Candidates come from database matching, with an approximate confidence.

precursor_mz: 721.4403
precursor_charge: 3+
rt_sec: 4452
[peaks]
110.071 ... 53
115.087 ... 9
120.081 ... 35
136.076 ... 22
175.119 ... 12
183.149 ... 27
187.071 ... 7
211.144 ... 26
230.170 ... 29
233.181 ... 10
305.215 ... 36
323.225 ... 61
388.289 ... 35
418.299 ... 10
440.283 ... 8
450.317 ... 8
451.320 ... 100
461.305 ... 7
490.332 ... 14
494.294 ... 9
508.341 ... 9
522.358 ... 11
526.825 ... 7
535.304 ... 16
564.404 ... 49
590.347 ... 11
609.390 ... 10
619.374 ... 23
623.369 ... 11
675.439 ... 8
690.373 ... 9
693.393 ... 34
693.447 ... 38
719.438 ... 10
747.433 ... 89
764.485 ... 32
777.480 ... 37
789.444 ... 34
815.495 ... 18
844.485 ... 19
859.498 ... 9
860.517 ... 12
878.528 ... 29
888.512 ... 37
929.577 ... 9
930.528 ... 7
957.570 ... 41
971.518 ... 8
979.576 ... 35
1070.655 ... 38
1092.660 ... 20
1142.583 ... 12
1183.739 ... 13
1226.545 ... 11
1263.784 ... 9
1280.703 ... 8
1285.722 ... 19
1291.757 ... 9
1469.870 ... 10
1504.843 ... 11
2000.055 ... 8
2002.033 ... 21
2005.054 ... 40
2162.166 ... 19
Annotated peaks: 451.320 -> y1, 564.404 -> y2, 693.447 -> y3, 764.485 -> y4, 878.528 -> y5, 979.576 -> y6, 1092.660 -> y7, 490.332 -> b2, 619.374 -> b3, 747.433 -> b4, 844.485 -> b5, 957.570 -> b6, 1070.655 -> b7, 1183.739 -> b8, 1469.870 -> b11, 675.439 -> y3-H2O, 860.517 -> y5-H2O, 526.825 -> b7-H2O²⁺, 719.438 -> a4, 929.577 -> a6, 183.149 -> int. PL-CO, 187.071 -> int. GE, 211.144 -> int. PL, 305.215 -> tag ion
Best candidate: K(tmtpro)GEQPLLLTNAELK(tmtpro) [high, 99%]
Modified residues: a TMTpro tag on K1 and a TMTpro tag on K14
Chemical formula: C85[13C]14H170N20[15N]4O28
Precursor mass error: +1.1 ppm
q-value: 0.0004

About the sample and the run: This one is from Rattus norvegicus. Sample details: material: hippocampus; time: young adult (8 weeks old at start); tmt mix: ethanol gavage and water gavage rats; fraction: 3. The proteins underwent trypsin digestion. The measurements were made on Q Exactive HF.